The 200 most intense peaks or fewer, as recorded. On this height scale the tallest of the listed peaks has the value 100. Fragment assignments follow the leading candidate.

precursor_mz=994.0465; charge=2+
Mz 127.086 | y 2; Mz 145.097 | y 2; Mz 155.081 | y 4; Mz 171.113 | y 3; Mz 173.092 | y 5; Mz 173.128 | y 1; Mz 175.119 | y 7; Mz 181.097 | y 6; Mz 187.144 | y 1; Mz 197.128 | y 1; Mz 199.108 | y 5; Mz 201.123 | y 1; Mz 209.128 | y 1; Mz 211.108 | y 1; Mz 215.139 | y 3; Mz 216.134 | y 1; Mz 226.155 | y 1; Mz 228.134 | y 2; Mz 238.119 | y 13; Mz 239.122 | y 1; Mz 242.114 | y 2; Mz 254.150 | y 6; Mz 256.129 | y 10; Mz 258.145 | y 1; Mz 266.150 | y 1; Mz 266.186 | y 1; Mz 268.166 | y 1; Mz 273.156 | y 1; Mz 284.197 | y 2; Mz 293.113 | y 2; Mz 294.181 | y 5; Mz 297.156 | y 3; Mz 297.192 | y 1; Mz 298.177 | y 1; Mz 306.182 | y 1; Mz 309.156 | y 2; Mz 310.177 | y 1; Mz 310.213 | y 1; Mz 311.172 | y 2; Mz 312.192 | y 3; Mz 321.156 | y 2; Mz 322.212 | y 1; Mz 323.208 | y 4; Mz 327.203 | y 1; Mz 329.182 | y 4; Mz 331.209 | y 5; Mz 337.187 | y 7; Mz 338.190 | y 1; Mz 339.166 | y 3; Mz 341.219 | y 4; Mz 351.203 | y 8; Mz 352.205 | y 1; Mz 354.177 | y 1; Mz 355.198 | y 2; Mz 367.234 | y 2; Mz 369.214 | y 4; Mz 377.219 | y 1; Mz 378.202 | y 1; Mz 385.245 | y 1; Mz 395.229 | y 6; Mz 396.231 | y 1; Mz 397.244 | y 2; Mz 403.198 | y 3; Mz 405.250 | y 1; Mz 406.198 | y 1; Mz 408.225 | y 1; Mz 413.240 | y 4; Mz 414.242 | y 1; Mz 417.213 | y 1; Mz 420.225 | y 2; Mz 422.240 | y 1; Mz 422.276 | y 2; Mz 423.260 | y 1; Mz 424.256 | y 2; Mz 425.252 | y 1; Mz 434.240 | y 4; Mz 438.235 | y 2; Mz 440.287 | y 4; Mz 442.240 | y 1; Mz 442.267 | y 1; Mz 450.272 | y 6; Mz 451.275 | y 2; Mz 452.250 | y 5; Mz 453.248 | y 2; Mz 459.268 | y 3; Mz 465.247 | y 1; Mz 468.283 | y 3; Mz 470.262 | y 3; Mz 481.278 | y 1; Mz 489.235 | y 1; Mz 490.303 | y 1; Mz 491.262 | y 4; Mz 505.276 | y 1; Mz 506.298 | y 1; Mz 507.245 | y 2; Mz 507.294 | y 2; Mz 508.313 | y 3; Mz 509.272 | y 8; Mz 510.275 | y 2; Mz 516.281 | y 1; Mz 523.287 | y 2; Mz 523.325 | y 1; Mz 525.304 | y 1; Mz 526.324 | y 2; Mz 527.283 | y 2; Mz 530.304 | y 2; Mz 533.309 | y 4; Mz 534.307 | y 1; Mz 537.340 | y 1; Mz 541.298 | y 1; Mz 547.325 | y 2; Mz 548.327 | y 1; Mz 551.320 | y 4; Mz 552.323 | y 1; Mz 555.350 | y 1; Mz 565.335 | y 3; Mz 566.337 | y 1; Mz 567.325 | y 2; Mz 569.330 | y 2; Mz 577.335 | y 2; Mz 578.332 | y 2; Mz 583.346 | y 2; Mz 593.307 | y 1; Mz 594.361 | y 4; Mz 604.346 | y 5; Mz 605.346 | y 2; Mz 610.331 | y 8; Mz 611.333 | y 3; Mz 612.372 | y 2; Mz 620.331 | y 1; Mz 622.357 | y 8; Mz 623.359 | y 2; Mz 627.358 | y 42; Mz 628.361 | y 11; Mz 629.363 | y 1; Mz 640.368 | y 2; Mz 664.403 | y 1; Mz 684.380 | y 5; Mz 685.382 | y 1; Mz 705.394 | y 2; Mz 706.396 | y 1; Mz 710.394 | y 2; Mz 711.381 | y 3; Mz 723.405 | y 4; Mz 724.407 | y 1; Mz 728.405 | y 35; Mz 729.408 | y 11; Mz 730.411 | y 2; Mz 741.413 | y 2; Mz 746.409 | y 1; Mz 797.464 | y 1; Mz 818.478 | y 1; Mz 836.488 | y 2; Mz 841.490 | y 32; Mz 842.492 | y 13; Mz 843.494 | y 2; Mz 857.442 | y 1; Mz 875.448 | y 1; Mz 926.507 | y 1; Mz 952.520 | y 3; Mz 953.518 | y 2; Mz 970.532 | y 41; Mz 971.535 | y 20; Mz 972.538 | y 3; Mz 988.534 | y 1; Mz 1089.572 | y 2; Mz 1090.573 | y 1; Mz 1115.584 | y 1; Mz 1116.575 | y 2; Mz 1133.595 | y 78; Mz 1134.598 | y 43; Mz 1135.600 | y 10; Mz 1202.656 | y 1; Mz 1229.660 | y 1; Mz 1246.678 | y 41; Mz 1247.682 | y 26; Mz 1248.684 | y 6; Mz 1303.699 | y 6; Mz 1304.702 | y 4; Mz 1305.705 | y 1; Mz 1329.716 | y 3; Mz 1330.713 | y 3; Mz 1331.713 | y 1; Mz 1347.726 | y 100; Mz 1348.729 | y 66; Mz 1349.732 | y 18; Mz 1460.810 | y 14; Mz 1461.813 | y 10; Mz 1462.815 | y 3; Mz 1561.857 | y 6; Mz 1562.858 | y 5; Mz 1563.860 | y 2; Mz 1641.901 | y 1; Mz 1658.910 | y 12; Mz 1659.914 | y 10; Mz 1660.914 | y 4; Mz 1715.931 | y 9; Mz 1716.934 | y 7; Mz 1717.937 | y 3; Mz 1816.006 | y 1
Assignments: a2 at 145.097, b2-H2O at 155.081, int PT-CO at 171.113, b2 at 173.092, int TV-CO at 173.128, y1 at 175.119, int PT-H2O at 181.097, int TI-CO at 187.144, int TI-H2O at 197.128, int PT at 199.108, int TV at 201.123, int TI at 215.139, int GPT-H2O at 238.119, int GPT-H2O iso1 at 239.122, b3-H2O at 254.150, int GPT at 256.129, int TVG at 258.145, int YE at 293.113, int PTI-H2O at 294.181, int PAQ at 297.156, b4-H2O at 311.172, int PTI at 312.192, b4 at 329.182, y3 at 331.209, int PAQG at 354.177, int TVGP at 355.198, int GPTI at 369.214, int TLY at 378.202, int LYE at 406.198, b5-H2O at 408.225, int PTIT at 413.240, int PTIT iso1 at 414.242, y4-NH3 at 442.240, int PAQGV at 453.248, y4 at 459.268, int TLYE at 507.245, b6-H2O at 509.272, b6-H2O iso1 at 510.275, int PTITL at 526.324, b6 at 527.283, y5 at 530.304, y6-NH3 at 610.331, y6-NH3 iso1 at 611.333, a7 at 612.372, b7-H2O at 622.357, b7-H2O iso1 at 623.359, y6 at 627.358, y6 iso1 at 628.361, y6 iso2 at 629.363, b7 at 640.368, y7-H2O at 710.394, y7-NH3 at 711.381, b8-H2O at 723.405, b8-H2O iso1 at 724.407, y7 at 728.405, y7 iso1 at 729.408, y7 iso2 at 730.411, b8 at 741.413, b9-H2O at 836.488, y8 at 841.490, y8 iso1 at 842.492, y8 iso2 at 843.494, y9-H2O at 952.520, y9-H2O iso1 at 953.518, y9 at 970.532, y9 iso1 at 971.535, y9 iso2 at 972.538, y10-H2O at 1115.584, y10-NH3 at 1116.575, y10 at 1133.595, y10 iso1 at 1134.598, y10 iso2 at 1135.600, y11-NH3 at 1229.660, y11 at 1246.678, y11 iso1 at 1247.682, y11 iso2 at 1248.684, y12-H2O at 1329.716, y12-H2O iso1 at 1330.713, y12-H2O iso2 at 1331.713, y12 at 1347.726, y12 iso1 at 1348.729, y12 iso2 at 1349.732, y13 at 1460.810, y13 iso1 at 1461.813, y13 iso2 at 1462.815, y14 at 1561.857, y14 iso1 at 1562.858, y14 iso2 at 1563.860, y15 at 1658.910, y15 iso1 at 1659.914, y15 iso2 at 1660.914, y16 at 1715.931, y16 iso1 at 1716.934, y16 iso2 at 1717.937
Rank 1: ATVGPTITLYEITPAQGVR (secure, 99%)
Molecular formula: C89H147N23O28
Explained intensity: 80%
Backbone bonds with an ion: 16 of 18
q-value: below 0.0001
Observed mass: 1986.078 Da
Residues the ladder does not order: A1-T2, G17-V18

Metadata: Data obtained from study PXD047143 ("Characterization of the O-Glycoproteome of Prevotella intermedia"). Biological source: Prevotella intermedia ATCC 25611 = DSM 20706. Conditions of this sample: strain: ATCC 25611. The protein sample was treated with trypsin for digestion. Acquisition instrument: Orbitrap Fusion Lumos.